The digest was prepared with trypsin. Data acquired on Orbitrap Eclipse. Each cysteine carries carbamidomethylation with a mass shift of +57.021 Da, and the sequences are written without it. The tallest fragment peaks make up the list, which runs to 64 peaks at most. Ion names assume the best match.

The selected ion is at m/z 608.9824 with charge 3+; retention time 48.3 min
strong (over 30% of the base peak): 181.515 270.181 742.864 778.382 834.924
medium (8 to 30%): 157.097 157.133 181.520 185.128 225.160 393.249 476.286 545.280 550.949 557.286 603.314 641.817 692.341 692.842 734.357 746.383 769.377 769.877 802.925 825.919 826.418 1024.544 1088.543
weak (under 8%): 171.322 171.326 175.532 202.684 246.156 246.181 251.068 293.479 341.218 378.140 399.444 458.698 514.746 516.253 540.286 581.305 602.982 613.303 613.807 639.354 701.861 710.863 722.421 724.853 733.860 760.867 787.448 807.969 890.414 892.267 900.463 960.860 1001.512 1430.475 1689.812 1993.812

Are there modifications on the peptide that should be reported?
Yes, the peptide has oxidation on M14.

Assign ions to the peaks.
246.181 [y2 +VK], 393.249 [y3 +F], 540.286 [y4 +M[Oxidation]], 639.354 [y5 +V], 900.463 [y7 +NF], 1001.512 [y8 +T], 1088.543 [y9 +S], 613.303 [y10^2+ +H], 641.817 [y11^2+ +G], 692.341 [y12^2+ +T], 742.864 [y13^2+ +T], 778.382 [y14^2+ +A], 834.924 [y15^2+ +L], 157.097 [b2 +GV], 270.181 [b3 +L], 341.218 [b4 +A], 476.286 [y4-64], 722.421 [y6-64], 1024.544 [y9-64], 581.305 [y10-64^2+], 710.863 [y13-64^2+], 733.860 [y13-18^2+], 734.357 [y13-17^2+], 746.383 [y14-64^2+], 769.377 [y14-18^2+], 802.925 [y15-64^2+], 825.919 [y15-18^2+], 826.418 [y15-17^2+], 602.982 [p-18^3+], 157.133 [LA-28 internal], 185.128 [LA internal], 613.807 [y10^2+ 13C], 692.842 [y12^2+ 13C], 769.877 [y14-18^2+ 13C]

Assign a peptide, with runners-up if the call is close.
* GVLATTGHSTNFVM[Oxidation]FVK	0.99

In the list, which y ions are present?
y2, y3, y4, y5, y7, y8, y9, y10, y11, y12, y13, y14 and y15.

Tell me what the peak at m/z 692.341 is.
Assignment for m/z 692.341: y12^2+, i.e. the last 12 residues (TGHSTNFVMFVK), charge 2+.

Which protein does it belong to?
AAA+ ATPase domain-containing protein (CHLRE_16g685450v5, A0A2K3CUR8), residues 4170 to 4186.

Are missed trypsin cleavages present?
No, none.